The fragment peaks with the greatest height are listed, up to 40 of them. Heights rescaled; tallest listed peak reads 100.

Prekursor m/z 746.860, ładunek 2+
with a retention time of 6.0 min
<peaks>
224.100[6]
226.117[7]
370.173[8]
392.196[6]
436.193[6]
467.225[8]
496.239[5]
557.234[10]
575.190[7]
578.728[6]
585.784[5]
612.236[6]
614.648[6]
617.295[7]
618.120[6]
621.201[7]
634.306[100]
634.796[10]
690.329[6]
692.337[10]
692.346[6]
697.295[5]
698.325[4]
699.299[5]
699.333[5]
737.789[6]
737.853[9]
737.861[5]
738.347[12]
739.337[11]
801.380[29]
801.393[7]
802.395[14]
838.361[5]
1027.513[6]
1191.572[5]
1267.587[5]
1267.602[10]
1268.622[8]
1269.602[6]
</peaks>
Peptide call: PQPSGPQPSGGAGGGGGK, probability 90%
Modified residues: none
Theoretical neutral mass: 1491.7066 Da
Backbone bonds with an ion: 6 of 17
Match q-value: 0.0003
Protein: Mitochondrial inner membrane m-AAA protease component AFG3L2 (Afg3l2, Q8JZQ2)
Location: 99-116
Taxon: Mus musculus
Peak annotations: 226.117 is b2; 370.173 is internal QPSG; 392.196 is b4-18; 467.225 is b5; 585.784 is y15^2; 617.295 is y9; 634.306 is y16^2; 692.337 is b7; 698.325 is y17^2; 737.853 is parent-18^2; 738.347 is parent-17^2; 801.380 is y11; 1267.602 is y16

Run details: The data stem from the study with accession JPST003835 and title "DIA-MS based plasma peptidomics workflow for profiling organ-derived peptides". Species: Mus musculus. Recorded for this sample: material: kidney; extract: endogenous peptide extract. Take into account that no protease digestion was applied to these peptides. Tandem mass spectra were obtained on timsTOF HT.